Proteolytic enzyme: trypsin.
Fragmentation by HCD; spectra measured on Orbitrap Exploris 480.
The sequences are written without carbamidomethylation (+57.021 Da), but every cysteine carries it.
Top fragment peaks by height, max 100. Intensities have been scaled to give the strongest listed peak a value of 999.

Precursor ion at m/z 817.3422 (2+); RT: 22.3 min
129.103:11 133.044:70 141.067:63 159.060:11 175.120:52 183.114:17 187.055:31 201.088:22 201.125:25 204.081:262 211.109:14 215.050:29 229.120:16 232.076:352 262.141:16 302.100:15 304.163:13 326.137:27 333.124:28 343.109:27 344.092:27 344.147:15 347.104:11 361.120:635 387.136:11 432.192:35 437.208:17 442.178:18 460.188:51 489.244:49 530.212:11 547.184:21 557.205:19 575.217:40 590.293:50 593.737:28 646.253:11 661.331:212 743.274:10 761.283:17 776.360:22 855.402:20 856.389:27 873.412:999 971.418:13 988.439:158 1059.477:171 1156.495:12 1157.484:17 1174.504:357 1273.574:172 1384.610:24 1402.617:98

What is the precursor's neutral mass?
The neutral mass is 1632.670 Da, from (m/z − 1.00728) × 2.

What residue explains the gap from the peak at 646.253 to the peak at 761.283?
The two peaks differ by 115.030; this matches aspartate (D), residue mass 115.027.

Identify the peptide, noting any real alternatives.
1. CAEVDADPDATGQER: high

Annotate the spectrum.
175.120 [y1] | 304.163 [y2] | 489.244 [y4] | 590.293 [y5] | 661.331 [y6] | 776.360 [y7] | 873.412 [y8] | 437.208 [y8^2] | 988.439 [y9] | 1059.477 [y10] | 1174.504 [y11] | 1273.574 [y12] | 1402.617 [y13] | 232.076 [b2] | 361.120 [b3] | 460.188 [b4] | 575.217 [b5] | 646.253 [b6] | 761.283 [b7] | 855.402 [y8-H2O] | 856.389 [y8-NH3] | 971.418 [y9-NH3] | 1156.495 [y11-H2O] | 1157.484 [y11-NH3] | 1384.610 [y13-H2O] | 343.109 [b3-H2O] | 442.178 [b4-H2O] | 557.205 [b5-H2O] | 743.274 [b7-H2O] | 133.044 [a1] | 204.081 [a2] | 333.124 [a3] | 432.192 [a4] | 201.088 [int AE] | 201.125 [int EV-CO] | 211.109 [int EV-H2O] | 229.120 [int EV] | 302.100 [int DAD] | 326.137 [int EVD-H2O] | 344.147 [int EVD]

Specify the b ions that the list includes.
b2, b3, b4, b5, b6 and b7.

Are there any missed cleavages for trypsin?
None.